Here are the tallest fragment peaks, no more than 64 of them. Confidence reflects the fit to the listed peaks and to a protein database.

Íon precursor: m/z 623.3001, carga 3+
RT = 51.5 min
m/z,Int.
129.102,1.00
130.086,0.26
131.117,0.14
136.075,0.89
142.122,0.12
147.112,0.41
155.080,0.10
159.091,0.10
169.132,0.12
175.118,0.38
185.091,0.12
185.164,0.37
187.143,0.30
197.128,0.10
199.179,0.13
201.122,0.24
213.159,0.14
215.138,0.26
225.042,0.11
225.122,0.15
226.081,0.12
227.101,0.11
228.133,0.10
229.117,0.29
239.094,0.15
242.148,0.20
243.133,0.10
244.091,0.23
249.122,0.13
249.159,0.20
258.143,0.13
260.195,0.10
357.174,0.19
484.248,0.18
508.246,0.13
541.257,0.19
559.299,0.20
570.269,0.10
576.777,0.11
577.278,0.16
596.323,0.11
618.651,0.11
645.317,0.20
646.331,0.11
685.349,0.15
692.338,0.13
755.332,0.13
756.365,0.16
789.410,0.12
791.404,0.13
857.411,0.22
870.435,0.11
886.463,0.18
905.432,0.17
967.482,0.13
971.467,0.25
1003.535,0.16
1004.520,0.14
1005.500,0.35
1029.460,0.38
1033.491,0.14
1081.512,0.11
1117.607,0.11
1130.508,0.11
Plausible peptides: {"VEIQDMAGGGAGADHGAGVR": 0.90}
Mods: none
Theoretical neutral mass: 1866.8643 Da
Error: +7.6 ppm
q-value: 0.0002
Protein match: Docking protein 1-like (dok1a, A0A671U129)
Protein positions: 39-58
Protein's organism: Sparus aurata
Residues the ladder does not order: V1-E2, I3-M6, G8-A11, G12-D14, H15-V19
Interpreted peaks: 175.118 is y1; 596.323 is y6; 1081.512 is y13; 541.257 is y13++; 576.777 is y14++; 229.117 is b2; 1029.460 is b11; 755.332 is y17-NH3++; 201.122 is a2
Probable second peptide in the scan: LTGDTSVMTYR (2+), giving 215.138 is b2; 570.269 is y4; 756.365 is y6; 857.411 is y7; 1130.508 is y10

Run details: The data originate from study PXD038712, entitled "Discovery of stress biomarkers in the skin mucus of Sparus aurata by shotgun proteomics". Sample from Sparus aurata. Sample conditions: material: skin mucus; treatment: repeated net-handling. The digestion used trypsin. The instrument was Q Exactive.